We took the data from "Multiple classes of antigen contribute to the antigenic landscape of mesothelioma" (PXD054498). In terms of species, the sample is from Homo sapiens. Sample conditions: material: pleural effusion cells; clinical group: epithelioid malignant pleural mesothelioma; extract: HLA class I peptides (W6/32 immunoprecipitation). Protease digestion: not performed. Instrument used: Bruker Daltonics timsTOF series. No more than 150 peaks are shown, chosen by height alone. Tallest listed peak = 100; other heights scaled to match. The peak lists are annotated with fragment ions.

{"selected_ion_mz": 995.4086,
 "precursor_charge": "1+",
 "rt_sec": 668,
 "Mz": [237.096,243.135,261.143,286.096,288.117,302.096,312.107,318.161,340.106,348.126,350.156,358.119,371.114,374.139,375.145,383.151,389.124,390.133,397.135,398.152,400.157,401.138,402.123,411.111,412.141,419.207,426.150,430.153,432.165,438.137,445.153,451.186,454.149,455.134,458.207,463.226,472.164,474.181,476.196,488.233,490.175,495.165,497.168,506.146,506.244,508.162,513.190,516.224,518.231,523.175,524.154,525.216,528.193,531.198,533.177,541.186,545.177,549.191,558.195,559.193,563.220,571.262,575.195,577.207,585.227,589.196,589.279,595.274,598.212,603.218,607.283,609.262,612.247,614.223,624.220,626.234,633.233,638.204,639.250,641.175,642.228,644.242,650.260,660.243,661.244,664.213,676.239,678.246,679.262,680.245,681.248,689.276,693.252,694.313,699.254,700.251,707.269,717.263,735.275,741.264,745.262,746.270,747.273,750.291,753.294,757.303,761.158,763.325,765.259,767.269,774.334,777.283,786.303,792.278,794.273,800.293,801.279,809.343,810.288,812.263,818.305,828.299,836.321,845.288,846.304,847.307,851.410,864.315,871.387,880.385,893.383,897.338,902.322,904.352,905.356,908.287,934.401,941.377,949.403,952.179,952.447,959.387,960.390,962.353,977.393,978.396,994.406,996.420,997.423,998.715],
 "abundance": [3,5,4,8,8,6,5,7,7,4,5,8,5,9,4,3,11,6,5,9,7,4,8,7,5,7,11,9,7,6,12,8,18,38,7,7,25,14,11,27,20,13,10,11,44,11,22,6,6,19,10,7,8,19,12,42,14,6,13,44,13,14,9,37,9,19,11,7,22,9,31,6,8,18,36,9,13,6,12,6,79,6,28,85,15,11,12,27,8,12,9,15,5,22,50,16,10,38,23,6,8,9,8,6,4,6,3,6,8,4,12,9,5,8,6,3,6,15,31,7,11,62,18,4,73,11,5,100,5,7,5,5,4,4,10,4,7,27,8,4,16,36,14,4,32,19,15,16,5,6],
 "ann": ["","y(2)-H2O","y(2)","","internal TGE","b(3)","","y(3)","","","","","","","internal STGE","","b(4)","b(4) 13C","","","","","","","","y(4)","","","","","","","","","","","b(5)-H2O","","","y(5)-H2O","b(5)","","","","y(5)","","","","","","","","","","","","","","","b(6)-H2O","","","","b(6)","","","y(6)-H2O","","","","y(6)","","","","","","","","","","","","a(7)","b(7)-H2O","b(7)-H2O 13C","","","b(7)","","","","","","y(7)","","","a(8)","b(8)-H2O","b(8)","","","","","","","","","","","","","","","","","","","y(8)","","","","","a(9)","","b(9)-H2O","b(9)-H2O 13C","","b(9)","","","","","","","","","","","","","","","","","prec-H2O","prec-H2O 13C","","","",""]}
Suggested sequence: GEDSTSTGEL
Confidence: 99%
Modified residues: none
Theoretical neutral mass: 994.4091 Da
Backbone bonds with an ion: 8 of 9
From protein: DNA replication licensing factor MCM4 (MCM4, P33991)
Position in protein: 39-48
Precursor neutral mass: 994.401 Da
Residues whose order the peaks leave open: G1-E2